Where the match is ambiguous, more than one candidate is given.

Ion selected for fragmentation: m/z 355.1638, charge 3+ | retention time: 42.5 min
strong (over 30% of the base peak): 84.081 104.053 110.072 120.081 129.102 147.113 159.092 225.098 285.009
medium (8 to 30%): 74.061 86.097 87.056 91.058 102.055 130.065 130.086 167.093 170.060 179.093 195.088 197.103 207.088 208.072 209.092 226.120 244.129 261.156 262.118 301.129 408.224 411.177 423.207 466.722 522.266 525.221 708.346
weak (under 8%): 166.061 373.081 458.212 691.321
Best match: MSHWNFNK - very strong, 99%
Modified residues: none
Formula: C48H66N14O12S
Mass error: -0.9 ppm
Explained intensity: 77%
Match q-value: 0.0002
Source protein: TonB-dependent receptor domain protein (PBR_1931, D8DWA3)
Protein positions: 511-518
Organism: Segatella baroniae
Measured neutral mass: 1062.470 Da
Order taken from the database: none
Ion assignments: {"imm. M": 104.053, "y1-H2O": 129.102, "internal SH": 225.098, "imm. K-NH3": 84.081, "imm. F": 120.081, "imm. W": 159.092, "y1": 147.113, "imm. H": 110.072, "y5": 708.346, "y1-NH3": 130.086, "y2": 261.156, "y1++": 74.061, "y7++": 466.722, "y6++": 423.207, "internal SH-CO": 197.103, "internal SHW": 411.177, "y3": 408.224, "imm. N": 87.056, "internal SH-H2O": 207.088, "y4": 522.266, "internal WN": 301.129, "internal SHWN": 525.221, "y2-NH3": 244.129, "internal NF": 262.118, "y7-NH3++": 458.212, "y5-NH3": 691.321}

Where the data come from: This sample is of Segatella baroniae B14 origin. Conditions of this sample: strain: B14; material: cells; medium: M2-B. Peptides were generated by digestion with trypsin. Instrument = Q Exactive HF; fragmentation = HCD.